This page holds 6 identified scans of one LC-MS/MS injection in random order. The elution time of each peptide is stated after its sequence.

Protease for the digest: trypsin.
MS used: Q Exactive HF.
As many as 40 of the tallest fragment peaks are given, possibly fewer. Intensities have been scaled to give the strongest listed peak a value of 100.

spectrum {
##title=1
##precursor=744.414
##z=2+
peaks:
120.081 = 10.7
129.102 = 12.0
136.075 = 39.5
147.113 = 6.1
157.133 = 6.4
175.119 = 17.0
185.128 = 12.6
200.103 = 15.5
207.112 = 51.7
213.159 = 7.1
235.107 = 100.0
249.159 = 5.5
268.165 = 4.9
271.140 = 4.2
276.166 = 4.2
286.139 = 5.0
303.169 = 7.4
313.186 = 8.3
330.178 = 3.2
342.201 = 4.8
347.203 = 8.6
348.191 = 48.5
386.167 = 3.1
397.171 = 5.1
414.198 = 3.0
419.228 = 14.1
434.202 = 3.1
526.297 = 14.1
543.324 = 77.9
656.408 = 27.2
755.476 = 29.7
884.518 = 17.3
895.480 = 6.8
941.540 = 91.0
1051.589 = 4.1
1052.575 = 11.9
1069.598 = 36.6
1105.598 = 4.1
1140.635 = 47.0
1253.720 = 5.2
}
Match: AYIAQGEVIPVATR
Est. probability: 0.99
Alternatives: nothing close
Ion assignments: immonium Y 136.08; int. IA-CO 157.13; y1 175.12; int. IA 185.13; int. AQ 200.10; a2 207.11; int. VI 213.16; b2 235.11; int. PVA 268.17; y2 276.17; int. GEV 286.14; int. IAQ 313.19; b3-H2O 330.18; int. EVI 342.20; y3 347.20; b3 348.19; int. AQGE 386.17; int. QGEV 414.20; b4 419.23; y5-NH3 526.30; y5 543.32; y6 656.41; y7 755.48; y8 884.52; y9 941.54; y10-H2O 1051.59; y10-NH3 1052.58; y10 1069.60; y11 1140.64; y12 1253.72
Eluted at 41.1 min

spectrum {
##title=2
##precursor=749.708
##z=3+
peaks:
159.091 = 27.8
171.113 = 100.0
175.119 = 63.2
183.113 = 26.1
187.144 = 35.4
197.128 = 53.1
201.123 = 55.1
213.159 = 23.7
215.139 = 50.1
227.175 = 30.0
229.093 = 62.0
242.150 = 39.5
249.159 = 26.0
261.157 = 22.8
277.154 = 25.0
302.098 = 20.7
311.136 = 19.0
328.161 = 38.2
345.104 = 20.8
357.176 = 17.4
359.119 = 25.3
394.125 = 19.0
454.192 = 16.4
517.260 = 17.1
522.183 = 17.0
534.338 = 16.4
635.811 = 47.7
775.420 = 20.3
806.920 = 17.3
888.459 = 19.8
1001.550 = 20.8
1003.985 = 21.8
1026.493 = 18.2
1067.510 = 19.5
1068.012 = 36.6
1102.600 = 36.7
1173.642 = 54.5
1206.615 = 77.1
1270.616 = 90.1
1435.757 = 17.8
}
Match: LGADDYITKPFSM[Oxidation]EELVFR
Est. probability: 0.99
Alternatives: nothing close
Ion assignments: b2 171.11; y1 175.12; b3 242.15; int. ADD 302.10; b4 357.18; int. GADD 359.12; int. DDY 394.13; b5-H2O 454.19; y4 534.34; y10²⁺ 635.81; y13²⁺ 806.92; y14²⁺ 888.46; y8 1026.49; y18²⁺ 1067.51; y18²⁺ 13C 1068.01; y10-CH4SO 1206.62; y10 1270.62; y12-CH4SO 1435.76
Eluted at 64.4 min

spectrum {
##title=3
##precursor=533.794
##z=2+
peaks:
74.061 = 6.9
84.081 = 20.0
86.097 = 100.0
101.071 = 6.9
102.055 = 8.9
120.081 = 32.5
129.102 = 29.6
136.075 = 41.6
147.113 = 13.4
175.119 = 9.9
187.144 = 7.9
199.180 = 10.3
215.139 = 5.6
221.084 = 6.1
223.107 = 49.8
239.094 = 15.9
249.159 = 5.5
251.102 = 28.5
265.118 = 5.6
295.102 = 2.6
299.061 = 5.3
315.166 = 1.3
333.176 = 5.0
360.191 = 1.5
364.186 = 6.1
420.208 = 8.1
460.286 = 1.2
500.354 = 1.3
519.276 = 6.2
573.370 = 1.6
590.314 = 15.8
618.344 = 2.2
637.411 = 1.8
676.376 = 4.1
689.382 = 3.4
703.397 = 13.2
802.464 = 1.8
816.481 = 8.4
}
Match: SYLIAVSGEK
Est. probability: 0.99
Alternatives: nothing close
Ion assignments: immonium K-NH3 84.08; immonium L/I 86.10; immonium E 102.06; y1-H2O 129.10; immonium Y 136.08; y1 147.11; a2 223.11; b2 251.10; y3-H2O 315.17; y3 333.18; b3 364.19; y4 420.21; y5 519.28; y6 590.31; y7 703.40; y8 816.48
Eluted at 31.4 min

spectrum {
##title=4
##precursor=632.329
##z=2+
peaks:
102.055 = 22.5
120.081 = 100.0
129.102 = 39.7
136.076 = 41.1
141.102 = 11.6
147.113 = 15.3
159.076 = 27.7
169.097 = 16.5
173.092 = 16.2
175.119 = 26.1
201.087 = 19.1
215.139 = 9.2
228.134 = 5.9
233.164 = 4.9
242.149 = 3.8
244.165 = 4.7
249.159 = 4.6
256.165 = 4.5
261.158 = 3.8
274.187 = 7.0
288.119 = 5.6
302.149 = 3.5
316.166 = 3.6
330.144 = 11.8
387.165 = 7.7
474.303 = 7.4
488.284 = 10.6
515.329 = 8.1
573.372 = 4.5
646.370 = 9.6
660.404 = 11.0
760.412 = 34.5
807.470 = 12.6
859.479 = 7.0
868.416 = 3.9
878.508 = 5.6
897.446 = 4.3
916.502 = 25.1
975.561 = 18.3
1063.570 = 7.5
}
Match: EAFGVNMQIVR
Est. probability: 0.99
Alternatives: nothing close
Ion assignments: a1 102.06; immonium F 120.08; a2 173.09; y1 175.12; b2 201.09; int. QI 242.15; y2 274.19; b3-H2O 330.14; b4-H2O 387.17; y4 515.33; y5 646.37; y6 760.41; y7 859.48; y8 916.50; y9 1063.57
Probably co-isolated: SAEPAFSVLVSR [z=2] - b2 159.08; b3 288.12; y4 474.30; y5 573.37; y6 660.40; y7 807.47; y8 878.51; y9 975.56
Eluted at 47.8 min

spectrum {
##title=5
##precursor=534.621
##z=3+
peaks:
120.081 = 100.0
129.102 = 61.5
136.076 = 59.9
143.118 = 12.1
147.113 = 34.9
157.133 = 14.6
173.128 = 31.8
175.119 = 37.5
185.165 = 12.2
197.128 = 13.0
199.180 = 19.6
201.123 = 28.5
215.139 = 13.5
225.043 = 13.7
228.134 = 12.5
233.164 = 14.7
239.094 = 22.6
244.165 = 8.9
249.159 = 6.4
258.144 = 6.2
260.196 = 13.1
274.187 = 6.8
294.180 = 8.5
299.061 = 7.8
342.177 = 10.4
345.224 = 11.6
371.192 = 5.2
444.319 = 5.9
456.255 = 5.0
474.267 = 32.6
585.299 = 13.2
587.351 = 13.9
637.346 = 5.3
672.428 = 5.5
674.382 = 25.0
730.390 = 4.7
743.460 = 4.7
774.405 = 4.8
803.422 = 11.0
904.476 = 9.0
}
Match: VNQIGSVTESIEAVR
Est. probability: 0.98
Alternatives: nothing close
Ion assignments: y1 175.12; int. IGS 258.14; y2 274.19; y5²⁺ 294.18; b3 342.18; y3 345.22; y4-H2O 456.26; y4 474.27; y5 587.35; y6 674.38; y7 803.42; y8 904.48
Eluted at 44.6 min

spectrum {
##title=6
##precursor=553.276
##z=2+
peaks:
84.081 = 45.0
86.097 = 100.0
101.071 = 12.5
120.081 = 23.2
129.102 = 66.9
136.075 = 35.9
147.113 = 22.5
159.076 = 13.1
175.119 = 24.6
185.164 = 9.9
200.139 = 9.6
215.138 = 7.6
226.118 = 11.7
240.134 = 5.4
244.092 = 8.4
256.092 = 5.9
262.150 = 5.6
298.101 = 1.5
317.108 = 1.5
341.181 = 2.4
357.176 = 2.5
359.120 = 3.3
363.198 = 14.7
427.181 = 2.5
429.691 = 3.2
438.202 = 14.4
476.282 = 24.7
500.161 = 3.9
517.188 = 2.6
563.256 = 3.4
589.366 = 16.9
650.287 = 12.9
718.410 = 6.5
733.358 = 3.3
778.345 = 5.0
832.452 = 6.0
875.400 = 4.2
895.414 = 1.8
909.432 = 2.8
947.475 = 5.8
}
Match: ASDNEILTSR
Est. probability: 0.99
Alternatives: nothing close
Ion assignments: immonium L/I 86.10; b2 159.08; y1 175.12; int. LT 215.14; int. NE 244.09; b3-H2O 256.09; y2 262.15; int. SDN 317.11; int. NEI 357.18; int. DNE 359.12; y3 363.20; y4 476.28; b5-NH3 500.16; b5 517.19; y5 589.37; y6 718.41; y7 832.45; y8 947.48
Eluted at 19.5 min